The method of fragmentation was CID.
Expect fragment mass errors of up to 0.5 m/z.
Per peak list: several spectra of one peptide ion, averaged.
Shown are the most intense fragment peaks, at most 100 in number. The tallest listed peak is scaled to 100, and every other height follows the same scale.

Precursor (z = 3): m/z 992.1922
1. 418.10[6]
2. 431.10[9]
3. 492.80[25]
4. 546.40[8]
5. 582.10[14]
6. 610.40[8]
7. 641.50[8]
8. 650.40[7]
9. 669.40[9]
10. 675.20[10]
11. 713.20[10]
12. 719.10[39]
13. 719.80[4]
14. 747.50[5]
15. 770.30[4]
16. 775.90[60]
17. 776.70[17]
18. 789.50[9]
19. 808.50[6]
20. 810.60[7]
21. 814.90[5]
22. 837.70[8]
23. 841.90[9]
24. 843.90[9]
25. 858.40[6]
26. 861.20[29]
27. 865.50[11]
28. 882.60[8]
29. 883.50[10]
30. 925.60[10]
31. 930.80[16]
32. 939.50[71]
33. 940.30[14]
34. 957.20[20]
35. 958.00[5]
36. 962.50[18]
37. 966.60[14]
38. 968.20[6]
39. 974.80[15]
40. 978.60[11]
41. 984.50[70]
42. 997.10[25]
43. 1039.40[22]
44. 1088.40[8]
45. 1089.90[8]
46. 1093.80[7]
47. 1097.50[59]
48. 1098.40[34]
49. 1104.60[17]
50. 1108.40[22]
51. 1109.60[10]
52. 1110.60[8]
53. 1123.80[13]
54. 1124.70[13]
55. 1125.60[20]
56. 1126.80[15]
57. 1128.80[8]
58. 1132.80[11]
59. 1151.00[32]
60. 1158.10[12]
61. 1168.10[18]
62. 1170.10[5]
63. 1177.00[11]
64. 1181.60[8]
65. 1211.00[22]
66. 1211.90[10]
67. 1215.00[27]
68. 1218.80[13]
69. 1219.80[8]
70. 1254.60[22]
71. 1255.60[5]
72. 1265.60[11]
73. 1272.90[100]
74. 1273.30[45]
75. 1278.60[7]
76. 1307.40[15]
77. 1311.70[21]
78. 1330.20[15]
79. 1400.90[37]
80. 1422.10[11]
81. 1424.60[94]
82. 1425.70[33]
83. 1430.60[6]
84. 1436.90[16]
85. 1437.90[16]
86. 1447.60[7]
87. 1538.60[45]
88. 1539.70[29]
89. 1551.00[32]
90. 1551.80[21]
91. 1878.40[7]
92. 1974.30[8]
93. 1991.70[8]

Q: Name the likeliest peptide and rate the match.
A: TSEIPINAADLEGINPELLPVIEEEIR, probability 0.99

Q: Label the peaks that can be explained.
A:
- 1272.90: y23^2
- 1424.60: b14
- 939.50: b18^2
- 984.50: y8
- 775.90: y13^2
- 1097.50: y9
- 1538.60: b15
- 719.10: y12^2
- 1400.90: b26^2
- 1098.40: y9+i
- 1425.70: b14+i
- 1151.00: b22^2
- 1551.00: y13
- 861.20: y15^2
- 1539.70: b15+i
- 1215.00: b23^2 or y22-18^2
- 492.80: y8^2
- 1254.60: b12
- 1039.40: y18^2
- 1551.80: y13+i
- 1311.70: b13
- 1125.60: b11
- 1168.10: y21^2
- 1436.90: y12
- 966.60: y8-18
- 713.20: b14^2
- 925.60: y16^2
- 675.20: y5
- 431.10: b4
- 546.40: y4
- 641.50: b6
- 808.50: b8-18
- 1255.60: b12+i

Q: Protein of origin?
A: U1 snRNP-associated protein usp107 (usp107, Q8WZK0), residues 290 to 316.

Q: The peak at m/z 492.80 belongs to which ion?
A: The peak at m/z 492.80 belongs to y8^2, i.e. the last 8 residues (PVIEEEIR), charge 2+.